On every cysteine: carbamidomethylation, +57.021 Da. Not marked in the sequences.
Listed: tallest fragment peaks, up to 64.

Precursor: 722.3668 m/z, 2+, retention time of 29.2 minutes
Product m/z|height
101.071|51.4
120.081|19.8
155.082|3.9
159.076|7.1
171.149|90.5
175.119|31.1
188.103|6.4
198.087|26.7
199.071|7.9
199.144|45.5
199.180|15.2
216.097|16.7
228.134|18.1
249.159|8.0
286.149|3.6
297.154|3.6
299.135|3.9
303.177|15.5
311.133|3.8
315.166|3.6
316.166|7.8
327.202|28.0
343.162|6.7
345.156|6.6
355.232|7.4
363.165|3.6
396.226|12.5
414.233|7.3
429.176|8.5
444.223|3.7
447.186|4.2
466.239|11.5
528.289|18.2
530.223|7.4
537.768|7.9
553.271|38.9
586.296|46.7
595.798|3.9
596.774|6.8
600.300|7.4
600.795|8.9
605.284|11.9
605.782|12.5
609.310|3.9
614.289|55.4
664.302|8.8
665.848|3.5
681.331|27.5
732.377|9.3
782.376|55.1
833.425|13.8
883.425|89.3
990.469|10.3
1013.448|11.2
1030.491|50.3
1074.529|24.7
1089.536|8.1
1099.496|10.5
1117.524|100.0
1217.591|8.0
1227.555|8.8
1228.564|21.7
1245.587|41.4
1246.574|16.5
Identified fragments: 175.119 y1, 303.177 y2, 466.239 y3, 553.271 y4, 681.331 y5, 782.376 y6, 883.425 y7, 1030.491 y8, 1117.524 y9, 1245.587 y10, 199.144 b2, 327.202 b3, 414.233 b4, 286.149 y2-NH3, 664.302 y5-NH3, 1228.564 y10-NH3, 614.289 y10-H2O^2, 396.226 b4-H2O, 171.149 a2, 188.103 internal QS-CO, 198.087 internal QS-H2O, 216.097 internal QS, 228.134 internal VQ, 297.154 internal VQS-H2O, 315.166 internal VQS, 345.156 internal QSF-H2O, 363.165 internal QSF, 101.071 immonium Q, 120.081 immonium F
Leading candidate: VVQSFTTQSYQR
Confidence: very high, 99%
Modified residues: none | Chemical formula: C63H98N18O21 | Bonds covered: 10 of 11 | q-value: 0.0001 | Residues the ladder does not order: none

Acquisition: Species sampled: Toxoplasma gondii GT1. The digest was prepared with trypsin. The instrument in this experiment was Q Exactive Plus.